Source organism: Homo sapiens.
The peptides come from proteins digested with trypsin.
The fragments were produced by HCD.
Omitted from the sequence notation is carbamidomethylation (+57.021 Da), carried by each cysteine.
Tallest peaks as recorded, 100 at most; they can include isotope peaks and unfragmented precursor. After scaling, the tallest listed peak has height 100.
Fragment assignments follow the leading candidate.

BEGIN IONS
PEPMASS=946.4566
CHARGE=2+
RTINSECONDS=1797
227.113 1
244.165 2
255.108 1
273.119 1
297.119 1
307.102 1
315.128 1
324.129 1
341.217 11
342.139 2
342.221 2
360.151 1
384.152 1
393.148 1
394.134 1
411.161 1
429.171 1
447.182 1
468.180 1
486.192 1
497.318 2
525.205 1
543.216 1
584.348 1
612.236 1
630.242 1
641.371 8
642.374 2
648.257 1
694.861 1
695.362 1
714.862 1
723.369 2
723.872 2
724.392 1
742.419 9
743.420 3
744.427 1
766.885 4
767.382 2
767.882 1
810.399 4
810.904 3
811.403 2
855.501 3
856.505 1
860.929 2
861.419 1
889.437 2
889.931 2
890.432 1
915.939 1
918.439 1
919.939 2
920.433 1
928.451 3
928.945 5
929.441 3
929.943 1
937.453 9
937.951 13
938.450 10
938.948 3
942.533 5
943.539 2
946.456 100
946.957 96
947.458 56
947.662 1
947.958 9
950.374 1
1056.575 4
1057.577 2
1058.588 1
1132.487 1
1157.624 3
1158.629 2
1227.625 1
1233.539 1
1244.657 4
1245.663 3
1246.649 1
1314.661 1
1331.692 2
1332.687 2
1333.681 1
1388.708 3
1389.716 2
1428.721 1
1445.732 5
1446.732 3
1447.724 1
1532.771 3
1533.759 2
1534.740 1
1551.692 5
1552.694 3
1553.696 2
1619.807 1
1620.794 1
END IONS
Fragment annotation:
244.165  y2
255.108  b4-H2O
273.119  b4
341.217  y3
342.139  b5-H2O
342.221  y3 M+1
360.151  b5
429.171  b6-H2O
447.182  b6
486.192  b7-H2O
497.318  y4
543.216  b8-H2O
584.348  y5
630.242  b9-H2O
641.371  y6
642.374  y6 M+1
648.257  b9
694.861  y14 2+
695.362  y14 2+ M+1
714.862  y15-NH3 2+
723.369  y15 2+
723.872  y15 2+ M+1
742.419  y7
743.420  y7 M+1
744.427  y7 M+2
766.885  y16 2+
767.382  y16 2+ M+1
767.882  y16 2+ M+2
810.399  y17 2+
810.904  y17 2+ M+1
811.403  y17 2+ M+2
855.501  y8
856.505  y8 M+1
860.929  y18 2+
889.437  y19 2+
889.931  y19 2+ M+1
890.432  y19 2+ M+2
937.453  precursor-H2O 2+
937.951  precursor-NH3 2+
938.450  precursor-NH3 2+ M+1
938.948  precursor-NH3 2+ M+2
942.533  y9
943.539  y9 M+1
946.456  precursor 2+
946.957  precursor 2+ M+1
947.458  precursor 2+ M+2
947.958  precursor 2+ M+3
950.374  b12
1056.575  y10
1057.577  y10 M+1
1058.588  y10 M+2
1132.487  b14-H2O
1157.624  y11
1158.629  y11 M+1
1227.625  y12-NH3
1233.539  b15-H2O
1244.657  y12
1245.663  y12 M+1
1314.661  y13-NH3
1331.692  y13
1332.687  y13 M+1
1333.681  y13 M+2
1388.708  y14
1389.716  y14 M+1
1445.732  y15
1446.732  y15 M+1
1447.724  y15 M+2
1532.771  y16
1551.692  b18
1552.694  b18 M+1
1553.696  b18 M+2
1619.807  y17
Call: GGGTSSGGSSTNSLTGSRPPK
Posterior probability: 99%
Formula: C74H126N26O32 | Calculated monoisotopic mass: 1890.9031 Da | Mass error: -2.4 ppm | Intensity explained: 93% | Cleavages seen: 18 of 20 | From protein: Early estrogen-induced gene 1 protein (EEIG1, Q5T9C2) | Species: Homo sapiens | Precursor neutral mass: 1890.899 Da | Order not shown by the fragments: P20-K21